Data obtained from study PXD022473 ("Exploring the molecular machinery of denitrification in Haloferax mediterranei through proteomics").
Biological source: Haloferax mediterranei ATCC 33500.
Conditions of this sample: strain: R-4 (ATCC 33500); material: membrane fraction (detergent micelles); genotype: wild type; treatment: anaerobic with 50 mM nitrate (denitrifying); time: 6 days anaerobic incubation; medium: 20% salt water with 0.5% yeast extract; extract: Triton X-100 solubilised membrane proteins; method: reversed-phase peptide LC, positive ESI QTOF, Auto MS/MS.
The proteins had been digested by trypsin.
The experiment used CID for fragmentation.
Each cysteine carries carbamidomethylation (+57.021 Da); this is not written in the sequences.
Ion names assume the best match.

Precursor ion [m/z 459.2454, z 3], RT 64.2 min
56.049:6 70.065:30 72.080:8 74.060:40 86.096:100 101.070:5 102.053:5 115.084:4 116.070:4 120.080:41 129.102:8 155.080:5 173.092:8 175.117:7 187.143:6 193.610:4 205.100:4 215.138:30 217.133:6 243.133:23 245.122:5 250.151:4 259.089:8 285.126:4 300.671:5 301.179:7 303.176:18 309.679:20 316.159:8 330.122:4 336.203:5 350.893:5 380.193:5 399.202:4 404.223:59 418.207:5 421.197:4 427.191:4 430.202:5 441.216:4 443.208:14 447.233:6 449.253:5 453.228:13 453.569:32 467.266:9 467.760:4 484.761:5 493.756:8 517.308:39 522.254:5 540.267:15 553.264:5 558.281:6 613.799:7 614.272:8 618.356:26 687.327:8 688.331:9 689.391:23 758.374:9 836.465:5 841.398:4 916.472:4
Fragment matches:
  70.065 Imm-P
  74.060 Imm-T
  86.096 Imm-L/I
  101.070 Imm-Q
  120.080 Imm-F
  155.080 internal AT-H2O
  173.092 internal AT
  175.117 y1
  193.610 y3-H2O²⁺
  215.138 a2
  243.133 b2
  250.151 y4-H2O²⁺
  259.089 internal EE
  300.671 y5-H2O²⁺
  303.176 y2
  309.679 y5²⁺
  404.223 y3
  443.208 b4
  453.569 precursor-NH3³⁺
  467.266 y8²⁺
  517.308 y4
  522.254 b5-H2O
  540.267 b5
  618.356 y5
  687.327 b6
  689.391 y6
  758.374 b7
  836.465 y7
  841.398 b8-H2O
  916.472 y8-NH3
Likeliest peptide: IEEAPFATLTQR (0.99)
Calculated monoisotopic mass: 1374.7143 Da
Share of listed intensity explained: 75%
Bond coverage: 9 of 11
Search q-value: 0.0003
Protein: ABC transporter substrate-binding protein (dppA, I3R0P6)
Species: Haloferax mediterranei
Stretches of unproven order: I1-E2, E3-A4